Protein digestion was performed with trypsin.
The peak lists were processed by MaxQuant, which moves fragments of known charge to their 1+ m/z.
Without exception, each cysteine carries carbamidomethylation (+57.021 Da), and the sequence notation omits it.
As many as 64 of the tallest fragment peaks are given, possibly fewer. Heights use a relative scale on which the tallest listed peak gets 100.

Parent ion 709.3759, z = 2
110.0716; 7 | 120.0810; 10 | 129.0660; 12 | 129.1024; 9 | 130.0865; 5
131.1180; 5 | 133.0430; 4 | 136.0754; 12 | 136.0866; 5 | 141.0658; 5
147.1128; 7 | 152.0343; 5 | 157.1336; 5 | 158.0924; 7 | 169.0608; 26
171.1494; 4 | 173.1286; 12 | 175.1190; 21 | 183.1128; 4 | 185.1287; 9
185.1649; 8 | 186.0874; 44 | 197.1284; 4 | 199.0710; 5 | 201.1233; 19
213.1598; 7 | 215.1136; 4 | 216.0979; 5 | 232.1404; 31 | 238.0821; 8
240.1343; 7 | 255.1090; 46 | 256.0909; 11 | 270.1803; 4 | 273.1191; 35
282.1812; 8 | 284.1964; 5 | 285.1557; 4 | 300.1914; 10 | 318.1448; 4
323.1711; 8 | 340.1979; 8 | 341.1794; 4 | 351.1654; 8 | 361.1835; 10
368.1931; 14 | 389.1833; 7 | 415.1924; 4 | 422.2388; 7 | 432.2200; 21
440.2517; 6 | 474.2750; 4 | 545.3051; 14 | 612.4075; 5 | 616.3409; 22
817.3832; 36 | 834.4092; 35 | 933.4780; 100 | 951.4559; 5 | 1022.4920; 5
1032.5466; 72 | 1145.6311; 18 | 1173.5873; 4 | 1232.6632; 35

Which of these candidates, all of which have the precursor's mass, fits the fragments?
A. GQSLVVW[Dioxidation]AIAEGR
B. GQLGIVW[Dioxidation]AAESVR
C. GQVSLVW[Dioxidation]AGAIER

A.

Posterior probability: 90%
Explained peaks: 157.1336 int(AI-28) | 158.0924 a2 | 169.0608 b2-17 | 173.1286 int(SL-28) | 175.1190 y1 | 183.1128 int(SL-18) | 185.1287 int(AI) | 185.1649 int(LV-28) | 186.0874 b2 | 201.1233 int(SL) | 213.1598 int(LV) | 215.1136 y2-17 | 216.0979 int(QS) | 232.1404 y2 | 255.1090 b3-18 | 256.0909 b3-17 | 273.1191 b3 | 282.1812 int(SLV-18) | 300.1914 int(SLV) | 318.1448 int(VW[Dioxidation]) | 361.1835 y3 | 368.1931 b4-18 | 389.1833 int(VW[Dioxidation]A) | 415.1924 y4-17 | 432.2200 y4 | 545.3051 y5 | 616.3409 y6 | 817.3832 y7-17 | 834.4092 y7 | 933.4780 y8 | 1032.5466 y9 | 1145.6311 y10 | 1232.6632 y11